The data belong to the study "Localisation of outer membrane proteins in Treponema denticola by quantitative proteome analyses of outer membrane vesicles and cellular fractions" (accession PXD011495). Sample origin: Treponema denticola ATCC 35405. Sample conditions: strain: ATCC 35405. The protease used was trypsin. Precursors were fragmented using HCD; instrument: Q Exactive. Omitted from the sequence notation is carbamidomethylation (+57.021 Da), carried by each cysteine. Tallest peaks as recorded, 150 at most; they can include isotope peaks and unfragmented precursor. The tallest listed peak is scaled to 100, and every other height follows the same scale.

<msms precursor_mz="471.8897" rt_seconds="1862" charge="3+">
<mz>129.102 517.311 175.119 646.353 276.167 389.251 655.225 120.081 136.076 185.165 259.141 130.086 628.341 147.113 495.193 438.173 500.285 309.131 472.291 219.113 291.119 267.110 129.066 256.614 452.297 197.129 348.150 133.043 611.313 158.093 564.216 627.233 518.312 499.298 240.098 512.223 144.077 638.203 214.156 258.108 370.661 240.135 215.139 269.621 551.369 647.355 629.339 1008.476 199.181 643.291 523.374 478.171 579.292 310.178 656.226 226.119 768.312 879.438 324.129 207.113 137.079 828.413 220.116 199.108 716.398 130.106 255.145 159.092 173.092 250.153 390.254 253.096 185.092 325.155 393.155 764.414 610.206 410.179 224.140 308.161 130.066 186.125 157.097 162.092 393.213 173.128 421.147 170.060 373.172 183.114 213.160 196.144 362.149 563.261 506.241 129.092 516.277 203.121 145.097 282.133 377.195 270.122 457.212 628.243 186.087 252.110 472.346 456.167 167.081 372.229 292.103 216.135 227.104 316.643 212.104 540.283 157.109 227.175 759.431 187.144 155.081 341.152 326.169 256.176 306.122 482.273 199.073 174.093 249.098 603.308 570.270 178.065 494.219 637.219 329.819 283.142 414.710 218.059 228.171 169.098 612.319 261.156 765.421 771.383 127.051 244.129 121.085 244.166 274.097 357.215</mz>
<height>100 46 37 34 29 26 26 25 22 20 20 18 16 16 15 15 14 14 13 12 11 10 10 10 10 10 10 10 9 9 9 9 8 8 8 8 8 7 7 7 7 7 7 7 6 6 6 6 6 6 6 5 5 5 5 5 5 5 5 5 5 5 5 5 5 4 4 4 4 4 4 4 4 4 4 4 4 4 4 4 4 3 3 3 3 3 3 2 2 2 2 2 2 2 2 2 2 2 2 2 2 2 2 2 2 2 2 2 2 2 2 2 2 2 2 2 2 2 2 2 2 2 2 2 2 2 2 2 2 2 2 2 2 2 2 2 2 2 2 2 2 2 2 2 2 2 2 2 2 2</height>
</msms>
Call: GNHEGCIEQITR
Certainty: confident, 99%
Lower-ranked matches: none
Share of listed intensity explained: 41%
Bonds covered: 9 of 11
Protein match: Trans-2-enoyl-CoA reductase [NADH] (fabV, Q73Q47)
Protein positions: 302-313
Protein's organism: Treponema denticola
Neutral mass: 1412.647 Da
What each peak is:
y1 175.119
y2 276.167
y3 389.251
y4 517.311
y5 646.353
y6 759.431
b3 309.131
b4 438.173
b5 495.193
b6 655.225
b7 768.312
y1-H2O 157.109
y1-NH3 158.093
y2-NH3 259.141
y3-NH3 372.229
y3-H2O 2+ 186.125
y4-H2O 499.298
y4-NH3 500.285
y4-H2O 2+ 250.153
y5-H2O 628.341
b3-H2O 291.119
b3-NH3 292.103
b4-NH3 421.147
b5-NH3 478.171
b6-H2O 637.219
b6-NH3 638.203
a2 144.077
a4 410.179
a6 627.233
internal HEG-H2O 306.122
internal HEG 324.129
immonium C(cam) 133.043
y3 isotope 390.254
y4 isotope 518.312
y5-H2O isotope 629.339
y5 isotope 647.355
b6 isotope 656.226